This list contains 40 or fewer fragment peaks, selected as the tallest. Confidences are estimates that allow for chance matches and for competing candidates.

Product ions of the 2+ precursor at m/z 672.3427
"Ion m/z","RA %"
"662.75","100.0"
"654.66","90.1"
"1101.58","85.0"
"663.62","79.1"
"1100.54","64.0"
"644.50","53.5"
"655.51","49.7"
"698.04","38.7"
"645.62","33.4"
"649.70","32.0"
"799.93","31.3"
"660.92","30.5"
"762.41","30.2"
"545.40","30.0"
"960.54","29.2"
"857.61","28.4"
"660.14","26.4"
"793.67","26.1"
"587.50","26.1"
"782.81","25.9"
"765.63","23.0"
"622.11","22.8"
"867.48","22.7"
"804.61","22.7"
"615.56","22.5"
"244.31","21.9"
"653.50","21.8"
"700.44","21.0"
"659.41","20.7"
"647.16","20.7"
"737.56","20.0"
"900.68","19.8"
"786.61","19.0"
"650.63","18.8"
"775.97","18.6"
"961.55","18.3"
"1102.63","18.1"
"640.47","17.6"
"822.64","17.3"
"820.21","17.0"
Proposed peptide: NQDENVVDILGK (probable)
Monoisotopic mass: 1342.6729 Da; Share of listed intensity explained: 20%; Bond coverage: 5 of 11; Measured neutral mass: 1342.671 Da; Order not shown by the fragments: D3-E4, N5-V6, D8-K12
Assignments: 545.40 is y_5; 615.56 is y_11++; 644.50 is y_6; 700.44 is b_6; 857.61 is y_8; 1101.58 is y_10; 1102.63 is y_10 isotope

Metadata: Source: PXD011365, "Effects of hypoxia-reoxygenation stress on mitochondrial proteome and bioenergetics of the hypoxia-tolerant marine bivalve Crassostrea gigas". The sample under study is from Magallana gigas. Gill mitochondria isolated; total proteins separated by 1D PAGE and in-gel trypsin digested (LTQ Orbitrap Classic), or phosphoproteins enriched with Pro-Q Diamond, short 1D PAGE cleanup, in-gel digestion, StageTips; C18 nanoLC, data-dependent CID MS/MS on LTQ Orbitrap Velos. Experimental condition: material: gill mitochondria; extract: phosphoprotein-enriched mitochondrial proteins. Digestion of the proteins employed trypsin. Low-resolution MS/MS; allow 0.5 m/z on fragment masses.